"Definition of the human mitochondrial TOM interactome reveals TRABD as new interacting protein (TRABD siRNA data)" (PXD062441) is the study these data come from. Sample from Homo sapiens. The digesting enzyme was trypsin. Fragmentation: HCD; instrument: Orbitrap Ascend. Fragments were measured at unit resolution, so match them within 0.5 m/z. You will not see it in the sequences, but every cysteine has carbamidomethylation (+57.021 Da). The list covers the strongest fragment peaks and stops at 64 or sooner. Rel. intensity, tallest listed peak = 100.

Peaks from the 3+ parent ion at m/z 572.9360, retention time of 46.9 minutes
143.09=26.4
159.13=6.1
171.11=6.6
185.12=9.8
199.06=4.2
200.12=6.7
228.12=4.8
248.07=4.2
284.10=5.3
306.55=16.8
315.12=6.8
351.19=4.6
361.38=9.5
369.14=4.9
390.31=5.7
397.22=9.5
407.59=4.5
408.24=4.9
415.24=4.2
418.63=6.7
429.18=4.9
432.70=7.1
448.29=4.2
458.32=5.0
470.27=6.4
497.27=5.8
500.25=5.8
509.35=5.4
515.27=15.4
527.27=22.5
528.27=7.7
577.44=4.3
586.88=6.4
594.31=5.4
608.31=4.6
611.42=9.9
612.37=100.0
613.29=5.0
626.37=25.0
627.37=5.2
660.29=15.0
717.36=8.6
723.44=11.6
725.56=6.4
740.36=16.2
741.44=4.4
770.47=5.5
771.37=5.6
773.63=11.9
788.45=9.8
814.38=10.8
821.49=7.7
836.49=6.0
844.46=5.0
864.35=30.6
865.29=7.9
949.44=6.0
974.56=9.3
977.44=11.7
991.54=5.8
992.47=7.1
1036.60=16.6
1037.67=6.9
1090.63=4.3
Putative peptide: YGHAACFGLQPGCLR[Label:13C(6)15N(4)]
Confidence: 0.99
PTMs: a heavy SILAC label on R15
Chemical formula: C68[13C]6H111N19[15N]4O20S2
Matched intensity: 44%
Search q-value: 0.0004
Protein's organism: Homo sapiens
Measured neutral mass: 1715.786 Da
Residues the ladder does not order: Y1-A4, F7-G8, C13-L14
Annotation:
185.12	y1
458.32	y3
515.27	y4
612.37	y5
306.55	y5^2
740.36	y6
429.18	b4
500.25	b5
660.29	b6
864.35	b8
432.70	b8^2
977.44	b9
497.27	y4-H2O
594.31	y5-H2O
723.44	y6-NH3
613.29	y5 iso1
741.44	y6 iso1
865.29	b8 iso1